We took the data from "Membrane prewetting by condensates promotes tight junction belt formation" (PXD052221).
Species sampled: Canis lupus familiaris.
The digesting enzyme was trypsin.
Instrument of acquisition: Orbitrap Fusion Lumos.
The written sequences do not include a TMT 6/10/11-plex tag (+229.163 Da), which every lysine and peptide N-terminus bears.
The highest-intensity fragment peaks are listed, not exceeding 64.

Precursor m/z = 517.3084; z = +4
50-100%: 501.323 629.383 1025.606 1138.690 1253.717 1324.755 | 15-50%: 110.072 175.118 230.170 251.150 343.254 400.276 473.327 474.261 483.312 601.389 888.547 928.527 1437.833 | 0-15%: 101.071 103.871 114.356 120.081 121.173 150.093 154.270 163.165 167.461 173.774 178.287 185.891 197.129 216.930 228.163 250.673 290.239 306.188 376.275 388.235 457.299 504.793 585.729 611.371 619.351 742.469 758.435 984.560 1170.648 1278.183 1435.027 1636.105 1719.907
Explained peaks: y1+ 175.118 | y4++ 388.235 | y5+ 888.547 | y6+ 1025.606 | y7+ 1138.690 | y8+ 1253.717 | y9+ 1324.755 | y10+ 1437.833 | b1+ 343.254 | b2+ 400.276 | b3+ 501.323 | b4+ 629.383 | b5+ 742.469 | b7+ 928.527 | y4-NH3+ 758.435 | y6-NH3++ 504.793 | b3-H2O+ 483.312 | b4-H2O+ 611.371 | a3+ 473.327 | a4+ 601.389 | internal LH 251.150 | Imm-Q 101.071 | Imm-H 110.072 | tag ion 230.170
Rank 1: LGTQLADLHLENKR
Probability correct: 99%
Also possible: n/a
Mods: only the fixed ones
Molecular formula: C85[13C]8H158N24[15N]2O26
Precursor mass error: -0.2 ppm
Share of listed intensity explained: 76%
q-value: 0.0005
From protein: protein-ribulosamine 3-kinase (FN3KRP, A0A8C0Q634)
Protein's organism: Canis lupus
Residues the ladder does not order: E11-K13